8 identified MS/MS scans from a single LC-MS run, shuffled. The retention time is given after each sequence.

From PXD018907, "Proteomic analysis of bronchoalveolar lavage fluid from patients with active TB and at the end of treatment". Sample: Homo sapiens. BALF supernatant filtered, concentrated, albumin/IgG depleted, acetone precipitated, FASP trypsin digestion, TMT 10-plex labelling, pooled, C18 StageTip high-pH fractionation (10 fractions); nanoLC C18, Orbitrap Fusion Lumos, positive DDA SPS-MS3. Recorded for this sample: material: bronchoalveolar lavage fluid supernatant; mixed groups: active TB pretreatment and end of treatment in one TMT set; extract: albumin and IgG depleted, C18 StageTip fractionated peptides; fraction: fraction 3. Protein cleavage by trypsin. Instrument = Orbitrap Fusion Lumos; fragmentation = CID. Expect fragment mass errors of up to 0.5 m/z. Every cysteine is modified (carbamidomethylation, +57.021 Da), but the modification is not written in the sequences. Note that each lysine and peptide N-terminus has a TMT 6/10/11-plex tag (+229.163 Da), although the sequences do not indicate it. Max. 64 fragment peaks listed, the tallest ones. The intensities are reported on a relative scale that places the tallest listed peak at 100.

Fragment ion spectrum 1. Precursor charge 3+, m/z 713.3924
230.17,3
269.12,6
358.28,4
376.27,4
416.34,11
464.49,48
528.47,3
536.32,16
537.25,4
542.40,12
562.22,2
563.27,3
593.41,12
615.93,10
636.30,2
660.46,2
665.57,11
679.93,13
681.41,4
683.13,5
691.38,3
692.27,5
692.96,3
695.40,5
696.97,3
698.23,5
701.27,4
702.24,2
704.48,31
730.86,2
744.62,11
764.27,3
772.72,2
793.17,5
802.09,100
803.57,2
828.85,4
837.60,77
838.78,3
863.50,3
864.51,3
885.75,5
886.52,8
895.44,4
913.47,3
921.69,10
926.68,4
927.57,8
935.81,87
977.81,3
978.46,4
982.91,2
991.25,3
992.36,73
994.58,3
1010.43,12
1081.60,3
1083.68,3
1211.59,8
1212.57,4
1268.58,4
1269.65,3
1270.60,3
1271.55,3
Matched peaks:
269.12  y2 +IH
536.32  y5 +APV
528.47  y9(2+)
1211.59  y11 +GV
927.57  b4
464.49  b4(2+)
1083.68  b6 +GV
542.40  b6(2+)
615.93  b7(2+) +F
679.93  b8(2+) +Q
744.62  b9(2+) +E
802.09  b10(2+) +D
837.60  b11(2+) +A
935.81  b13(2+) +PV
992.36  b14(2+) +I
537.25  y5 iso1
1212.57  y11 iso1
Best candidate: QKPDGVFQEDAPVIH
Assignment confidence: near certain
Elution time: 63.3 minutes

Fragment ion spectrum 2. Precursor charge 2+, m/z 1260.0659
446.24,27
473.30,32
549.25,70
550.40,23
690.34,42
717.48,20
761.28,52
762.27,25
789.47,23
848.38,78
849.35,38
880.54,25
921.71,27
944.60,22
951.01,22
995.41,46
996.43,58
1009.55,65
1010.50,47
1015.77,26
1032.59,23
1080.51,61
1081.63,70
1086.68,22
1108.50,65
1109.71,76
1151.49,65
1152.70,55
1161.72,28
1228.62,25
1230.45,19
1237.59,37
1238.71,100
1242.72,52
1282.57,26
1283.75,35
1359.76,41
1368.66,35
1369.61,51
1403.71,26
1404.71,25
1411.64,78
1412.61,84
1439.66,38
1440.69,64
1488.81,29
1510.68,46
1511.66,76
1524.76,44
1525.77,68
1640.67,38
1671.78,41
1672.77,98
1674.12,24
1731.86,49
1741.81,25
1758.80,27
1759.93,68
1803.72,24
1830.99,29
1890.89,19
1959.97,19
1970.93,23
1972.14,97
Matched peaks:
549.25  y4
761.28  y6 +PD
848.38  y7 +S
995.41  y8 +F
1108.50  y9 +L
1237.59  y10 +E
1368.66  y11 +M
1439.66  y12 +A
1510.68  y13 +A
446.24  b2 +DT
717.48  b5 +PSS
880.54  b6 +Y
1009.55  b7 +E
1080.51  b8 +A
1151.49  b9 +A
1282.57  b10 +M
1411.64  b11 +E
1524.76  b12 +L
1671.78  b13 +F
1758.80  b14 +S
1970.93  b16 +PD
1741.81  b14-17
550.40  y4 iso1
762.27  y6 iso1
849.35  y7 iso1
1010.50  b7 iso1
1412.61  b11 iso1
Best candidate: DTPSSYEAAMELFSPDQDMR
Assignment confidence: near certain
Elution time: 97.8 minutes

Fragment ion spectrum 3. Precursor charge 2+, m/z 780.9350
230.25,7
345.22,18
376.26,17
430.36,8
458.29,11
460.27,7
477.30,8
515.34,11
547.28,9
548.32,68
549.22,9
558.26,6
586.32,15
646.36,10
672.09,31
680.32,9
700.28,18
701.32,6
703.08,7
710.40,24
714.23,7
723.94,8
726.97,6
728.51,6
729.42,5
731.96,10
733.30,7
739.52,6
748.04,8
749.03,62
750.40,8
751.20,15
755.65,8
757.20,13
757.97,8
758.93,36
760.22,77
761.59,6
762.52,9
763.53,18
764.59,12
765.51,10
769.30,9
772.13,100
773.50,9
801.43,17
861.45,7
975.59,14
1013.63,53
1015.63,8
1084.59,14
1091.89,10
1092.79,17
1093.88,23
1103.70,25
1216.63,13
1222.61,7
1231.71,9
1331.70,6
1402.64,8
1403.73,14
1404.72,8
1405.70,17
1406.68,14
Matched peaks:
376.26  y1 +K
477.30  y2 +T
548.32  y3 +A
861.45  y6 +TPD
975.59  y7 +N
1103.70  y9 +GA
1216.63  y10 +I
345.22  b1 +D
458.29  b2 +I
515.34  b3 +G
586.32  b4 +A
700.28  b5 +N
801.43  b6 +T
1013.63  b8 +PD
1084.59  b9 +A
460.27  y2-17
646.36  y4-17
430.36  a2
558.26  a4
772.13  p-18(2+)
549.22  y3 iso1
701.32  b5 iso1
Best candidate: DIGANTPDATK
Assignment confidence: near certain
Elution time: 50.0 minutes

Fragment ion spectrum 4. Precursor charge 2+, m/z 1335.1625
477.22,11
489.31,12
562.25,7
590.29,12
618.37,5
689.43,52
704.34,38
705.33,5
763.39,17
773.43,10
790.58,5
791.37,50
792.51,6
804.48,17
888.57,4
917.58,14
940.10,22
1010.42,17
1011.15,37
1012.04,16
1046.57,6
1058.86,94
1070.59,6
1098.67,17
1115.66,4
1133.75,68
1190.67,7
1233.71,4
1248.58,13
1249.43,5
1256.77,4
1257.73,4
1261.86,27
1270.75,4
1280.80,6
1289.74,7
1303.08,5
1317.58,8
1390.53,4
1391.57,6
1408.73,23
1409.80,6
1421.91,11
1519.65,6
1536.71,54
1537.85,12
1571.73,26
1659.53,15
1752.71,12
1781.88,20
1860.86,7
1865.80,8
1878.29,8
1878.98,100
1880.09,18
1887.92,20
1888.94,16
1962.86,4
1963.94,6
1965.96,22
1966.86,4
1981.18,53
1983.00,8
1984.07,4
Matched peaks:
489.31  y2 +LK
618.37  y3 +E
689.43  y4 +A
804.48  y5 +D
917.58  y6 +I
1046.57  y7 +E
1133.75  y8 +S
1248.58  y9 +D
1408.73  y10 +C
1571.73  y11 +Y
1781.88  y13 +PL
1878.98  y14 +P
940.10  y14(2+)
1965.96  y15 +S
477.22  b2 +CS
590.29  b3 +I
704.34  b4 +N
791.37  b5 +S
888.57  b6 +P
1098.67  b8 +PL
1536.71  b11 +YCD
1752.71  b13 +SE
1865.80  b14 +I
1115.66  y8-18
1391.57  y10-17
1860.86  y14-18
773.43  b5-18
1519.65  b11-17
1962.86  b15-18
1963.94  b15-17
562.25  a3
763.39  a5
1070.59  a8
1233.71  a9
705.33  b4 iso1
792.51  b5 iso1
1249.43  y9 iso1
1409.80  y10 iso1
1537.85  b11 iso1
1880.09  y14 iso1
1966.86  y15 iso1
Best candidate: CSINSPPLYCDSEIDAELK
Assignment confidence: near certain
Elution time: 83.6 minutes

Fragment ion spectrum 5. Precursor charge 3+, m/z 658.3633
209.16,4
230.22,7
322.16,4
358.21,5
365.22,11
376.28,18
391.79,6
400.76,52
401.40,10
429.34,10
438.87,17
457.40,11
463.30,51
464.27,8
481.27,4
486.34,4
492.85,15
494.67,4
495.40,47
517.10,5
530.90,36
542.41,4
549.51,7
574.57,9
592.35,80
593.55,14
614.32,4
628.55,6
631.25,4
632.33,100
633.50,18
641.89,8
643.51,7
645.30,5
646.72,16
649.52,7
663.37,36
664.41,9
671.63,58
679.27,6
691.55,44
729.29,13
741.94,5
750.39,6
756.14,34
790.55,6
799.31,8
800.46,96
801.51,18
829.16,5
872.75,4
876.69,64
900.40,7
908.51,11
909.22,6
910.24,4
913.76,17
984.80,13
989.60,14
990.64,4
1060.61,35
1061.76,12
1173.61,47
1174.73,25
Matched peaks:
376.28  y1 +K
463.30  y2 +S
592.35  y3 +E
663.37  y4 +A
800.46  y5 +H
400.76  y5(2+)
457.40  y6(2+) +I
492.85  y7(2+) +A
549.51  y8(2+) +I
671.63  y10(2+) +PF
829.16  y13(2+) +AED
632.33  b4
729.29  b5 +P
365.22  b5(2+)
438.87  b6(2+) +F
989.60  b7 +I
495.40  b7(2+)
1060.61  b8 +A
530.90  b8(2+)
1173.61  b9 +I
691.55  b11(2+) +HA
756.14  b12(2+) +E
799.31  b13(2+) +S
358.21  y1-18
645.30  y4-18
790.55  b13-18(2+)
464.27  y2 iso1
633.50  b4 iso1
664.41  y4 iso1
801.51  y5 iso1
990.64  b7 iso1
1061.76  b8 iso1
1174.73  b9 iso1
Best candidate: SAEDPFIAIHAESK
Assignment confidence: near certain
Elution time: 66.6 minutes

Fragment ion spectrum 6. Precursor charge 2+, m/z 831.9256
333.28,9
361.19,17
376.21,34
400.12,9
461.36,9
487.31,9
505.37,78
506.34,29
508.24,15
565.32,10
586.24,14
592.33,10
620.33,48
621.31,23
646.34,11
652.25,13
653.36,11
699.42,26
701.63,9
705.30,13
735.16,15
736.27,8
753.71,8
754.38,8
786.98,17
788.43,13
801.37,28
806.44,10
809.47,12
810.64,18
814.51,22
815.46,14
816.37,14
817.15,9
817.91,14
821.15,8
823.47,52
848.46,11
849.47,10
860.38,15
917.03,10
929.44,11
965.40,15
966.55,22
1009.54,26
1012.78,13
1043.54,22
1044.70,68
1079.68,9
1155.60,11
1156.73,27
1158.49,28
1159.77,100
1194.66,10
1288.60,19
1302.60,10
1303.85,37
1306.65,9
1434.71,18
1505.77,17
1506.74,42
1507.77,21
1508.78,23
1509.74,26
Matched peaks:
376.21  y1 +K
505.37  y2 +E
620.33  y3 +D
848.46  y5 +LD
1155.60  y8 +GSY
1302.60  y9 +F
361.19  b1 +M
508.24  b2 +F
565.32  b3 +G
652.25  b4 +S
1043.54  b7 +YLD
1158.49  b8 +D
487.31  y2-18
333.28  a1
506.34  y2 iso1
621.31  y3 iso1
Best candidate: MFGSYLDDEK
Assignment confidence: near certain
Elution time: 78.7 minutes

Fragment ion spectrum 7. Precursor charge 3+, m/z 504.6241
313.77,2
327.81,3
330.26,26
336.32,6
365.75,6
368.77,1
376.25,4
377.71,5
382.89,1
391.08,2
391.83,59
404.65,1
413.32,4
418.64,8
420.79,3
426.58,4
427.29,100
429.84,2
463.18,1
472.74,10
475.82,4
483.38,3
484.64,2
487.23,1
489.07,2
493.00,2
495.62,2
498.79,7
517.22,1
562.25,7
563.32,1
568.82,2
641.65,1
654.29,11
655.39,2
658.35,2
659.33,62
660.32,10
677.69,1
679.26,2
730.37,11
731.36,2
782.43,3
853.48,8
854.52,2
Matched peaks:
376.25  y1 +K
562.25  y3 +GE
659.33  y4 +P
330.26  y4(2+)
730.37  y5 +A
365.75  y5(2+)
429.84  y6(2+) +Q
654.29  b4
327.81  b4(2+)
782.43  b5 +Q
391.83  b5(2+)
853.48  b6 +A
427.29  b6(2+)
475.82  b7(2+) +P
563.32  y3 iso1
655.39  b4 iso1
660.32  y4 iso1
731.36  y5 iso1
854.52  b6 iso1
Best candidate: VTSHQAPGEK
Assignment confidence: near certain
Elution time: 30.9 minutes

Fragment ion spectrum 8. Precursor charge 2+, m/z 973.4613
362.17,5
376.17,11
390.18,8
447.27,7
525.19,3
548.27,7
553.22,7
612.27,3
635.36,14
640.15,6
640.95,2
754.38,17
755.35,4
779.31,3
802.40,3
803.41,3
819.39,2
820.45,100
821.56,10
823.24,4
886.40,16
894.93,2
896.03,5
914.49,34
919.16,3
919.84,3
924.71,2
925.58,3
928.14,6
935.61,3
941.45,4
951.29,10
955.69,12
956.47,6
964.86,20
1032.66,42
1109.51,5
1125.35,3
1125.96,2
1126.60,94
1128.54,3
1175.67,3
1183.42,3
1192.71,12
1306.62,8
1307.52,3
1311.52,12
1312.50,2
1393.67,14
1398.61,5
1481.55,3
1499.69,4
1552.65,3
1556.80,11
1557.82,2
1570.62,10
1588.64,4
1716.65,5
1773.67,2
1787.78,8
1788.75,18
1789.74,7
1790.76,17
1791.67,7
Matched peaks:
376.17  y1 +K
447.27  y2 +A
548.27  y3 +T
635.36  y4 +S
820.45  y6 +GQ
935.61  y7 +D
1032.66  y8 +P
1192.71  y9 +C
1306.62  y10 +N
1393.67  y11 +S
1556.80  y12 +Y
390.18  b1 +C
553.22  b2 +Y
640.15  b3 +S
754.38  b4 +N
914.49  b5 +C
1126.60  b7 +PD
1183.42  b8 +G
1311.52  b9 +Q
1398.61  b10 +S
1499.69  b11 +T
1570.62  b12 +A
802.40  y6-18
1109.51  b7-17
1481.55  b11-18
1552.65  b12-18
362.17  a1
525.19  a2
612.27  a3
886.40  a5
640.95  b3 iso1
755.35  b4 iso1
821.56  y6 iso1
1307.52  y10 iso1
1312.50  b9 iso1
1557.82  y12 iso1
Best candidate: CYSNCPDGQSTAK
Assignment confidence: near certain
Elution time: 39.6 minutes